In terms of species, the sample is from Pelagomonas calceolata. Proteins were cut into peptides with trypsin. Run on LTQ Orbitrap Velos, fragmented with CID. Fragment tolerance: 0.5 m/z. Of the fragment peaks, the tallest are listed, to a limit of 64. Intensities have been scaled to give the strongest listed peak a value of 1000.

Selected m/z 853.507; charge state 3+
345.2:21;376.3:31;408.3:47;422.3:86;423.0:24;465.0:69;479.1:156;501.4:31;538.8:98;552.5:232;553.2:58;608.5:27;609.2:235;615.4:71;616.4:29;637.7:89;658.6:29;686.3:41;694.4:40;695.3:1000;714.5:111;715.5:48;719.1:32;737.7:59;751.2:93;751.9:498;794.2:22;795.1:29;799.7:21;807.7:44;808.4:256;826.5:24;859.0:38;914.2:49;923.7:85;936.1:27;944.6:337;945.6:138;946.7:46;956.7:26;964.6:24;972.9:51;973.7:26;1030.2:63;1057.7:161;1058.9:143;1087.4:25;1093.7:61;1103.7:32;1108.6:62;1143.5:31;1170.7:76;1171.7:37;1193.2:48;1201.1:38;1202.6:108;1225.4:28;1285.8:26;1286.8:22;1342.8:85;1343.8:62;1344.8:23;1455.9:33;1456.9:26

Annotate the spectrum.
y3 at 345.2, y8++ or b4++ at 422.3, b5++ at 479.1, y5 at 501.4, b6++ at 552.5, b7++ at 609.2, y6 at 615.4, y6 iso1 at 616.4, b8++ at 637.7, b2 at 658.6, b9++ at 695.3, y7 at 714.5, b10++ at 751.9, b11++ at 808.4, y9 at 944.6, y9 iso1 at 945.6, b5 at 956.7, b14++ at 972.9, y10 at 1057.7, b6 at 1103.7, b18++ at 1143.5, y11 at 1170.7, y11 iso1 at 1171.7, y12 at 1285.8, y12 iso1 at 1286.8, y13 at 1342.8, y13 iso1 at 1343.8, y14 at 1455.9, y14 iso1 at 1456.9

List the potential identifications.
[TMT6plex]-K[TMT6plex]AGQLFLGDLITEVNGVAVR
Conf.: very high

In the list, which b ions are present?
b2, b5, b6, b7, b8, b9, b10, b11, b14 and b18.

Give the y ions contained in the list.
y3, y5, y6, y7, y9, y10, y11, y12, y13 and y14.

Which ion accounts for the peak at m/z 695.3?
m/z 695.3 corresponds to b9++, i.e. the first 9 residues (KAGQLFLGD), charge 2+.

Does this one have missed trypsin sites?
Yes, 1; the enzyme did not cut after K1.